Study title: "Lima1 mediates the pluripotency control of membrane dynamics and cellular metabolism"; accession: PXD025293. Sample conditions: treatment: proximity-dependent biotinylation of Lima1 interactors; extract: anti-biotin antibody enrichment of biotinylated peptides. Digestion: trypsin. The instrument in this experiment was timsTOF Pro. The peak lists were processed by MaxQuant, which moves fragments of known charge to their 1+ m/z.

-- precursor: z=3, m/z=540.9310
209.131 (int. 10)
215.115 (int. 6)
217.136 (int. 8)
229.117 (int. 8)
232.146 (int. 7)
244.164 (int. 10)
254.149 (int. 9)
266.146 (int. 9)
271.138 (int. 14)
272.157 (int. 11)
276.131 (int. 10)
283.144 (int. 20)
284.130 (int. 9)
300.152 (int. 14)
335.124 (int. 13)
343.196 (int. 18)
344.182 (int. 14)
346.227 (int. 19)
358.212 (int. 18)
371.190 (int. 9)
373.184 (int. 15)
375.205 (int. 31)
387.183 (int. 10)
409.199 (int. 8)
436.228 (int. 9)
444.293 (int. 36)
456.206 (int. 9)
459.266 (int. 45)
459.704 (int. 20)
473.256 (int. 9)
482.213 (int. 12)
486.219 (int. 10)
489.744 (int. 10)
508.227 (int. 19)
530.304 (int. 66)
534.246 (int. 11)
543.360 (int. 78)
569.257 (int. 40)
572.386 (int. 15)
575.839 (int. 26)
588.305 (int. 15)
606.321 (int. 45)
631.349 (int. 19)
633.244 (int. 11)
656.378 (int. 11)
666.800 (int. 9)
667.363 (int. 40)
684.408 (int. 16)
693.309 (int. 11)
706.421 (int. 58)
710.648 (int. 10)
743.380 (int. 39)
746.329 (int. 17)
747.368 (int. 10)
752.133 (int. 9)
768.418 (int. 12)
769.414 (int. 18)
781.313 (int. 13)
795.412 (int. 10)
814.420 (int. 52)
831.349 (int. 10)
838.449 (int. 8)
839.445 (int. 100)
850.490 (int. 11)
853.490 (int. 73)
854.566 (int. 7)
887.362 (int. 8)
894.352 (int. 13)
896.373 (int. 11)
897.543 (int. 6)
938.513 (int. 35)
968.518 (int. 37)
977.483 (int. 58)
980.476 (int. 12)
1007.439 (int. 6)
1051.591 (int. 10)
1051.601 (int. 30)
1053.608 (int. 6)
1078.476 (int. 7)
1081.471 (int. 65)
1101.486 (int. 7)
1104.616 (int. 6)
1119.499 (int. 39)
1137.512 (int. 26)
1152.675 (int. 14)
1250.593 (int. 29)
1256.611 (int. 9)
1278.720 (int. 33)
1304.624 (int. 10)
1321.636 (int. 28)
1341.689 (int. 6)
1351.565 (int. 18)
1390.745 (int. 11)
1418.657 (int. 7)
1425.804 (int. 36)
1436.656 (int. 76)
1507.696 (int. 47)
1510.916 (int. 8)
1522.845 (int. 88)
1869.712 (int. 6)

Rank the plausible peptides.
LADALC(cam)YAHTFNPK (confidence 0.99)

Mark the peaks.
244.164 y2 | 272.157 a3 | 300.152 b3 | 343.196 a4 | 358.212 y3 | 371.190 b4 | 569.257 y9^2+ | 588.305 y5-18 | 606.321 y5 | 743.380 y6 | 814.420 y7 | 977.483 y8 | 1119.499 y9-18 | 1137.512 y9 | 1250.593 y10 | 1321.636 y11 | 1418.657 y12-18 | 1436.656 y12 | 1507.696 y13

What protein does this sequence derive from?
Cytosol aminopeptidase (Lap3, Q9CPY7), residues 371 to 384.

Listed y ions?
y2, y3, y5, y6, y7, y8, y9, y10, y11, y12 and y13.

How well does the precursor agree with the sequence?
The calculated m/z is 540.9328, so the error is -3.4 ppm.

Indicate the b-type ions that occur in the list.
b3 and b4.